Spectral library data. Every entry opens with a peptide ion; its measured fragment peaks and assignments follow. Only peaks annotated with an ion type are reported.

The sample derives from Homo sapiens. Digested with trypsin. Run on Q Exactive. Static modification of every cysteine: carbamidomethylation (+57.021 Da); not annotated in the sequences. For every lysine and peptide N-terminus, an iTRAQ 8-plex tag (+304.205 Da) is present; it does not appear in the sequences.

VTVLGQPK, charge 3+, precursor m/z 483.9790
1. Ion at 717.482, int. 14 b4
2. Ion at 604.394, int. 77 b3
3. Ion at 586.384, int. 43 b3-18
4. Ion at 576.402, int. 16 a3
5. Ion at 548.369, int. 100 y2
6. Ion at 505.326, int. 63 b2
7. Ion at 487.315, int. 84 b2-18
8. Ion at 451.315, int. 68 y1
9. Ion at 404.278, int. 65 b1
10. Ion at 305.210, int. 34 intact tag
11. Ion at 274.688, int. 48 y2^2+
12. Ion at 186.088, int. 13 GQ internal
13. Ion at 171.113, int. 13 LG internal
14. Ion at 158.092, int. 18 GQ-28 internal
15. Ion at 101.071, int. 15 imm Q
Posterior probability: 99%

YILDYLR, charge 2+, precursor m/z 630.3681
1. Ion at 809.468, int. 31 b4
2. Ion at 792.462, int. 26 y6
3. Ion at 679.372, int. 17 y5
4. Ion at 581.359, int. 19 b2
5. Ion at 566.292, int. 11 y4
6. Ion at 468.273, int. 46 b1
7. Ion at 451.265, int. 74 y3
8. Ion at 440.279, int. 17 a1
9. Ion at 434.240, int. 11 y3-17
10. Ion at 305.209, int. 29 intact tag
11. Ion at 277.154, int. 14 YL internal
12. Ion at 271.176, int. 15 y2-17
13. Ion at 249.160, int. 25 YL-28 internal
14. Ion at 175.119, int. 74 y1
15. Ion at 158.092, int. 16 y1-17
16. Ion at 136.076, int. 100 imm Y
Posterior probability: 99%

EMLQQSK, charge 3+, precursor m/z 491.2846
1. Ion at 678.379, int. 32 b3
2. Ion at 650.381, int. 14 a3
3. Ion at 649.382, int. 13 y3-17
4. Ion at 648.391, int. 7 y3-18
5. Ion at 565.293, int. 88 b2
6. Ion at 538.350, int. 32 y2
7. Ion at 537.296, int. 18 a2
8. Ion at 451.316, int. 38 y1
9. Ion at 434.252, int. 100 b1
10. Ion at 324.701, int. 7 y3-18^2+
11. Ion at 305.209, int. 16 intact tag
12. Ion at 104.053, int. 18 imm M
13. Ion at 101.071, int. 27 imm Q
Posterior probability: 98%

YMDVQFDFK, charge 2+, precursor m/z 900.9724
1. Ion at 1203.568, int. 16 b7
2. Ion at 941.466, int. 20 b5
3. Ion at 813.410, int. 27 b4
4. Ion at 714.339, int. 100 b3
5. Ion at 599.309, int. 18 b2
6. Ion at 598.386, int. 48 y2
7. Ion at 468.273, int. 74 b1
8. Ion at 451.315, int. 61 y1
9. Ion at 440.278, int. 31 a1
10. Ion at 305.208, int. 42 intact tag
11. Ion at 136.076, int. 28 imm Y
Posterior probability: 95%

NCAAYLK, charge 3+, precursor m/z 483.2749
1. Ion at 884.422, int. 6 b5
2. Ion at 727.462, int. 8 y3
3. Ion at 721.357, int. 52 b4
4. Ion at 693.360, int. 9 a4
5. Ion at 650.320, int. 34 b3
6. Ion at 622.323, int. 10 a3
7. Ion at 579.283, int. 30 b2
8. Ion at 564.399, int. 29 y2
9. Ion at 551.287, int. 9 a2
10. Ion at 451.315, int. 68 y1
11. Ion at 419.252, int. 35 b1
12. Ion at 305.209, int. 12 intact tag
13. Ion at 136.076, int. 100 imm Y
14. Ion at 133.043, int. 15 imm C(cam)
Posterior probability: 99%